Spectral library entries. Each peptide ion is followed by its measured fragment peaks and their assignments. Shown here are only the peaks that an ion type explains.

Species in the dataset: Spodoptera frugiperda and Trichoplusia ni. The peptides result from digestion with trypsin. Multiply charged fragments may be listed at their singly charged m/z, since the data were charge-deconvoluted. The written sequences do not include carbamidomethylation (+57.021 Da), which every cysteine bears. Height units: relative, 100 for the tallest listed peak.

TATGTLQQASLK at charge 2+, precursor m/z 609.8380
pico 129.102 intens. 4.9 = y1-H2O+
pico 145.097 intens. 68.4 = a2+
pico 147.113 intens. 14.8 = y1+
pico 159.076 intens. 4.6 = internal TG
pico 173.092 intens. 51.1 = b2+
pico 242.115 intens. 7.9 = internal TGT-H2O
pico 260.124 intens. 12.0 = internal TGT
pico 260.197 intens. 10.6 = y2+
pico 274.141 intens. 8.9 = b3+
pico 313.150 intens. 5.0 = b4-H2O+
pico 347.230 intens. 16.4 = y3+
pico 418.266 intens. 15.4 = y4+
pico 435.756 intens. 4.9 = y8-H2O++
pico 444.761 intens. 4.0 = y8++
pico 529.297 intens. 4.6 = y5-NH3+
pico 546.327 intens. 24.5 = y5+
pico 550.311 intens. 10.3 = y11-H2O++
pico 600.828 intens. 11.0 = p-H2O++
pico 657.361 intens. 15.0 = y6-NH3+
pico 674.383 intens. 55.8 = y6+
pico 787.467 intens. 48.3 = y7+
pico 928.513 intens. 3.7 = y9-NH3+
pico 945.538 intens. 85.4 = y9+
pico 1028.574 intens. 51.7 = y10-H2O+
pico 1046.586 intens. 100.0 = y10+
How sure: very high, 99%

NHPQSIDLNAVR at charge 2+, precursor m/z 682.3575
pico 175.118 intens. 4.2 = y1+
pico 224.115 intens. 4.6 = a2+
pico 226.119 intens. 3.0 = internal PQ
pico 235.083 intens. 18.4 = b2-NH3+
pico 252.109 intens. 33.2 = b2+
pico 572.353 intens. 7.7 = y5+
pico 687.380 intens. 3.5 = y6+
pico 800.474 intens. 1.1 = y7+
pico 887.499 intens. 12.1 = y8+
pico 998.528 intens. 1.2 = y9-NH3+
pico 1015.551 intens. 5.9 = y9+
pico 1112.606 intens. 100.0 = y10+
pico 1231.651 intens. 2.0 = y11-H2O+
How sure: very high, 99%

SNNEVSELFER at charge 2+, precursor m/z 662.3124
pico 120.081 intens. 3.2 = imm. F
pico 174.088 intens. 2.4 = a2+
pico 175.120 intens. 8.0 = y1+
pico 185.056 intens. 5.5 = b2-NH3+
pico 202.083 intens. 17.8 = b2+
pico 216.099 intens. 3.1 = internal NE-CO
pico 226.082 intens. 3.2 = internal NE-H2O
pico 244.093 intens. 8.3 = internal NE
pico 288.132 intens. 2.3 = a3+
pico 299.099 intens. 7.4 = b3-NH3+
pico 304.161 intens. 5.0 = y2+
pico 316.125 intens. 5.9 = b3+
pico 343.160 intens. 3.1 = internal NEV
pico 417.172 intens. 3.0 = a4+
pico 427.158 intens. 2.3 = b4-H2O+
pico 428.142 intens. 7.5 = b4-NH3+
pico 434.204 intens. 2.3 = y3-NH3+
pico 445.167 intens. 11.1 = b4+
pico 451.230 intens. 11.0 = y3+
pico 564.314 intens. 17.5 = y4+
pico 693.356 intens. 12.6 = y5+
pico 762.377 intens. 3.5 = y6-H2O+
pico 780.390 intens. 100.0 = y6+
pico 861.445 intens. 3.0 = y7-H2O+
pico 879.458 intens. 67.1 = y7+
pico 990.491 intens. 3.7 = y8-H2O+
pico 1008.500 intens. 25.7 = y8+
pico 1105.510 intens. 5.8 = y9-NH3+
pico 1122.544 intens. 31.5 = y9+
How sure: very high, 99%

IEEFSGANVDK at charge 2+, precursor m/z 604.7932
pico 120.081 intens. 24.3 = imm. F
pico 129.102 intens. 3.0 = y1-H2O+
pico 147.112 intens. 7.6 = y1+
pico 215.139 intens. 68.2 = a2+
pico 243.107 intens. 3.6 = internal GAN
pico 243.134 intens. 66.8 = b2+
pico 249.124 intens. 7.6 = internal EF-CO
pico 259.093 intens. 3.9 = internal EE
pico 262.140 intens. 11.8 = y2+
pico 277.120 intens. 6.0 = internal EF
pico 330.139 intens. 3.2 = internal SGAN
pico 361.206 intens. 3.7 = y3+
pico 372.175 intens. 20.7 = b3+
pico 458.227 intens. 3.1 = y4-NH3+
pico 475.249 intens. 14.1 = y4+
pico 546.288 intens. 7.7 = y5+
pico 586.278 intens. 2.3 = y6-NH3+
pico 672.332 intens. 3.0 = y7-H2O+
pico 673.317 intens. 2.7 = y7-NH3+
pico 690.343 intens. 87.2 = y7+
pico 837.412 intens. 59.9 = y8+
pico 929.428 intens. 9.9 = b9-H2O+
pico 947.446 intens. 24.7 = b9+
pico 948.448 intens. 30.0 = y9-H2O+
pico 949.437 intens. 8.1 = y9-NH3+
pico 966.452 intens. 100.0 = y9+
pico 1077.478 intens. 7.9 = y10-H2O+
pico 1095.497 intens. 53.8 = y10+
How sure: very high, 99%

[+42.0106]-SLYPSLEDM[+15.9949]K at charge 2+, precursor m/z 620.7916
pico 129.102 intens. 2.6 = y1-H2O+
pico 136.076 intens. 60.3 = imm. Y
pico 147.113 intens. 2.8 = y1+
pico 185.092 intens. 2.3 = internal PS
pico 225.123 intens. 30.0 = b2-H2O+
pico 230.150 intens. 2.7 = y2-CH4SO+
pico 243.134 intens. 10.7 = b2+
pico 294.149 intens. 10.3 = y2+
pico 345.179 intens. 3.4 = y3-CH4SO+
pico 406.200 intens. 1.3 = b3+
pico 409.174 intens. 6.1 = y3+
pico 427.219 intens. 2.8 = internal PSLE
pico 474.221 intens. 3.1 = y4-CH4SO+
pico 499.727 intens. 2.5 = y8++
pico 538.220 intens. 3.8 = y4+
pico 542.248 intens. 12.4 = internal PSLED
pico 587.304 intens. 2.7 = y5-CH4SO+
pico 651.301 intens. 4.8 = y5+
pico 674.339 intens. 6.7 = y6-CH4SO+
pico 689.287 intens. 1.1 = internal PSLEDM[+15.9949]
pico 738.336 intens. 10.8 = y6+
pico 771.389 intens. 57.3 = y7-CH4SO+
pico 817.377 intens. 5.9 = y7-H2O+
pico 835.388 intens. 100.0 = y7+
pico 934.453 intens. 5.6 = y8-CH4SO+
pico 998.451 intens. 4.5 = y8+
How sure: very high, 99%